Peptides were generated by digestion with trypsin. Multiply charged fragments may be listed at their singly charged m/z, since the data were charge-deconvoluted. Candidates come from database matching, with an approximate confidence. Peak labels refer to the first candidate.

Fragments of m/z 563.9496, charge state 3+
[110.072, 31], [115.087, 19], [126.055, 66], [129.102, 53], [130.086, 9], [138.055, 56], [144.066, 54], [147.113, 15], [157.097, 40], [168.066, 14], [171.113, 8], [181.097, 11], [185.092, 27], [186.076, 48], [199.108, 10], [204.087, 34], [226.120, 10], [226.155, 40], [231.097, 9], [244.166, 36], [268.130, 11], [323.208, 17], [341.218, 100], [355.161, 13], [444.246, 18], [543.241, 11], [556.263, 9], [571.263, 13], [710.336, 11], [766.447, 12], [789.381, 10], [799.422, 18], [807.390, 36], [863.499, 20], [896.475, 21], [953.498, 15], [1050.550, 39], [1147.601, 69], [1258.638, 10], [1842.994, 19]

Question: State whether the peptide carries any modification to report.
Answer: No, there is none to report.

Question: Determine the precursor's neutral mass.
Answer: 1688.827 Da. Working: subtract the proton mass 1.00728 from the m/z, then multiply by 3.

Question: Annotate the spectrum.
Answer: y3 341.218, y11 1147.601, y1-H2O 129.102, y2-H2O 226.155, a2 157.097, y10 1050.550, y2 244.166, imm. H 110.072, b2 185.092, y8 896.475, y7 799.422, y3-H2O 323.208, y9 953.498, y1 147.113, int. EQP 355.161, b5 543.241, int. PT-H2O 181.097, b3-H2O 268.130, int. QP 226.120, int. PT 199.108, y12-NH3 1258.638, int. TE 231.097, y1-NH3 130.086, int. PPHSH 556.263, y3++ 171.113

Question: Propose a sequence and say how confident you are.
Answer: SPTEQPPGPPHSHPPK
Certainty: 0.99

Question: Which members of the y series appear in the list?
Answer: y1, y2, y3, y7, y8, y9, y10 and y11.

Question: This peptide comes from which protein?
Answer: SFRICE_007347 (SFRICE_007347, A0A2H1V364, Spodoptera frugiperda), residues 48 to 63; number of other genes with the same peptide: 1.

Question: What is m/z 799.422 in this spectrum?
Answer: Assignment for m/z 799.422: y7, i.e. the last 7 residues (PHSHPPK), charge 1+.

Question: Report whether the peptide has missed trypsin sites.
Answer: The peptide contains none.